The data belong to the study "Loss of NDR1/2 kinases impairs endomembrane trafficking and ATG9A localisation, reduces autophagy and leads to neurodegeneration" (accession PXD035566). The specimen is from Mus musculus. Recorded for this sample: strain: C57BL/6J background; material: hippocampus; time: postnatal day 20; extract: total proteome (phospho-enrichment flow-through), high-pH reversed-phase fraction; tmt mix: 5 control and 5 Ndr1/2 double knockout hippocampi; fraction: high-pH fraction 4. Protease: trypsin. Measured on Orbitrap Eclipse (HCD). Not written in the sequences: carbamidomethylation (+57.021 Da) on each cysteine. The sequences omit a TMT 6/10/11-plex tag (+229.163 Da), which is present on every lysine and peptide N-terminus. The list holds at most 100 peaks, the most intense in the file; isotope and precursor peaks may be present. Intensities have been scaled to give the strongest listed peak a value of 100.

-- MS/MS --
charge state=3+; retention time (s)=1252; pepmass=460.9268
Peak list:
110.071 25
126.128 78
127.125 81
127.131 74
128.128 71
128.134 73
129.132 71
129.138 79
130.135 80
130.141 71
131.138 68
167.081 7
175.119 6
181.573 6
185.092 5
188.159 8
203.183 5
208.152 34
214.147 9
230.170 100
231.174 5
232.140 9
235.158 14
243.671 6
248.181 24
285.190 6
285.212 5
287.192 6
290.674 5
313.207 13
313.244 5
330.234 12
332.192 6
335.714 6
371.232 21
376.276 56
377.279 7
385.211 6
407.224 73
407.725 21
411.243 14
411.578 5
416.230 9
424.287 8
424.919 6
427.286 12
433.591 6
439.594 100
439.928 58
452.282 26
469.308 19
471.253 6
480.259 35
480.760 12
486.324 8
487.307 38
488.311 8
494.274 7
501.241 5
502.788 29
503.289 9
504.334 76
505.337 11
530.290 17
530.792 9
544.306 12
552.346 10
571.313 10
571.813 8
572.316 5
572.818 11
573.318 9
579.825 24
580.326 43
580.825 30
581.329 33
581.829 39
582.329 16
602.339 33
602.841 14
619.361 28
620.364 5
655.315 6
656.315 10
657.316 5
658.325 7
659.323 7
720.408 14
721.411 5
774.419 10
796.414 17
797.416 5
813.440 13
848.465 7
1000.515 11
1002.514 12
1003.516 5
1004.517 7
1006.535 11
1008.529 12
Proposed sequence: M[Oxidation]RQTDQK - firm
Mass error: -0.8 ppm; Backbone bonds with an ion: 6 of 6; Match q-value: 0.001; Protein match: Glycerophosphodiester phosphodiesterase 1 (Gde1, Q9JL56); Location: 213-219; Taxon: Mus musculus; Stretches of unproven order: none
Peak labels:
376.276,y1 +K
504.334,y2 +Q
619.361,y3 +D
720.408,y4 +T
848.465,y5 +Q
502.788,y6^2+ +R
486.324,y2-H2O
487.307,y2-NH3
602.339,y3-NH3
494.274,y6-NH3^2+
469.308,b2-CH4SO
813.440,b5-CH4SO
439.594,parent-CH4SO^3+
501.241,internal-RQTD
230.170,cleaved tag
126.128,reporter
127.125,reporter
127.131,reporter
128.128,reporter
128.134,reporter
129.132,reporter
129.138,reporter
130.135,reporter
130.141,reporter
131.138,reporter
231.174,cleaved tag isotope
377.279,y1 isotope
439.928,parent-CH4SO^3+ isotope
488.311,y2-NH3 isotope
503.289,y6^2+ isotope
505.337,y2 isotope
620.364,y3 isotope
721.411,y4 isotope